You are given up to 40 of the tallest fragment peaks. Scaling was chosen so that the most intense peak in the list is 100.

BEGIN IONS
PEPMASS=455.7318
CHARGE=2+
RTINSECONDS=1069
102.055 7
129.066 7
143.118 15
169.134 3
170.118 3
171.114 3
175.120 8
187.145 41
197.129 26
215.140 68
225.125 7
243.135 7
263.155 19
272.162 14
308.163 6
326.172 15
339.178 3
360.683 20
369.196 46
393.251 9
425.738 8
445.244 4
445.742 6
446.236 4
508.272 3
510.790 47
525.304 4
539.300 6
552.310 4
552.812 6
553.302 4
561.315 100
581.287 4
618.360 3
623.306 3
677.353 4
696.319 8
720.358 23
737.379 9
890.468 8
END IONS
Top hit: TLDAFESK (90%)
Mods: none; Elemental formula: C40H63N9O15; Mass error: +5.1 ppm; Cleavages seen: 2 of 7; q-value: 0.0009; Protein: Carboxynorspermidine/carboxyspermidine decarboxylase (nspC, Q72EZ9); Protein positions: 196-203; Neutral mass: 909.449 Da; Order taken from the database: T1-L2, A4-K8
Peaks accounted for: {"b2": 215.14, "a2": 187.15, "b2-18": 197.13, "y6": 696.32, "imm E": 102.06, "y5": 581.29}

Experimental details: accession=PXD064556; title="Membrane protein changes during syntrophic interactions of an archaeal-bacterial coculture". The study's record names Nitratidesulfovibrio vulgaris str. Hildenborough and Methanococcus maripaludis S2. The sample: material: whole cells; medium: CCMA medium, anaerobic, 37 °C; time: stationary phase. The digestion used trypsin. Measured on Orbitrap Exploris 480 (HCD).